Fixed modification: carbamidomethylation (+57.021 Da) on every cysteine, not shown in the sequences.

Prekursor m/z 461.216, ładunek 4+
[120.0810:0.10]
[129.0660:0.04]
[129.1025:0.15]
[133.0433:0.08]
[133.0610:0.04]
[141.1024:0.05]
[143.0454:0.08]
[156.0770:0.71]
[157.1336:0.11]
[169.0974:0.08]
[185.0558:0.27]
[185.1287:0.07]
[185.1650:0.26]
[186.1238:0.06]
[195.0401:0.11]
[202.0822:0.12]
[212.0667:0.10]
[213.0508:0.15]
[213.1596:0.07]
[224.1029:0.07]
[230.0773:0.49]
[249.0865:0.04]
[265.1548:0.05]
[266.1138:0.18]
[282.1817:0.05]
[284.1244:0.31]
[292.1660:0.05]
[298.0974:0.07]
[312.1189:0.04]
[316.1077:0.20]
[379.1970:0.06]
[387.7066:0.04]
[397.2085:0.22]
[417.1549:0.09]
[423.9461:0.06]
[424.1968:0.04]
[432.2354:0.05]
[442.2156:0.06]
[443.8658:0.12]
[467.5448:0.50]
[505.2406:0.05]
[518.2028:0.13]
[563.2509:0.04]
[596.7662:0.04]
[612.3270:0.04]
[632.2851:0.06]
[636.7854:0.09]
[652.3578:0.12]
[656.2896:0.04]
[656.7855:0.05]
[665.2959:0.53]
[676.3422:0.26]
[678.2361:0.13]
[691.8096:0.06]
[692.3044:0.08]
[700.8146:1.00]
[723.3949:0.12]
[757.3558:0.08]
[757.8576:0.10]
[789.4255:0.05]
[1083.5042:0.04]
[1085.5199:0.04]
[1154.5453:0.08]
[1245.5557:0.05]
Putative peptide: DNVIAGFRYKCTTCH, 0.99
Calculated monoisotopic mass: 1840.8349 Da
Matched intensity: 66%
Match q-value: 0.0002
Observed mass: 1840.835 Da
Residues the ladder does not order: D1-N2, R8-K10
Marked peaks: 120.0810 = imm F, 129.0660 = int. AG, 133.0433 = imm C(cam), 156.0770 = y1, 157.1336 = int. IA-CO, 185.1287 = int. IA, 185.1650 = int. VI-CO, 202.0822 = a2, 212.0667 = b2-H2O, 213.0508 = b2-NH3, 213.1596 = int. VI, 230.0773 = b2, 292.1660 = int. YK, 298.0974 = y2-H2O, 312.1189 = b3-NH3, 316.1077 = y2, 417.1549 = y3, 432.2354 = int. AGFR, 443.8658 = y10+++, 467.5448 = y11+++, 505.2406 = y12+++, 518.2028 = y4, 563.2509 = y8++, 636.7854 = y9++, 656.2896 = y10-H2O++, 656.7855 = y10-NH3++, 665.2959 = y10++, 678.2361 = y5, 691.8096 = y11-H2O++, 692.3044 = y11-NH3++, 700.8146 = y11++, 757.3558 = y12++, 757.8576 = y12++ isotope

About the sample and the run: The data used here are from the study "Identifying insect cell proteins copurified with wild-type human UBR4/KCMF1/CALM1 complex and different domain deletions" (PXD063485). Sample origin: Trichoplusia ni. Recorded for this sample: strain: High Five cells; material: purified recombinant human UBR4/KCMF1/CALM1 complex with copurified insect proteins; extract: HisTrap affinity and size-exclusion purification. For digestion, Asp-N was used. Instrument: Orbitrap Exploris 480 (fragmentation by HCD).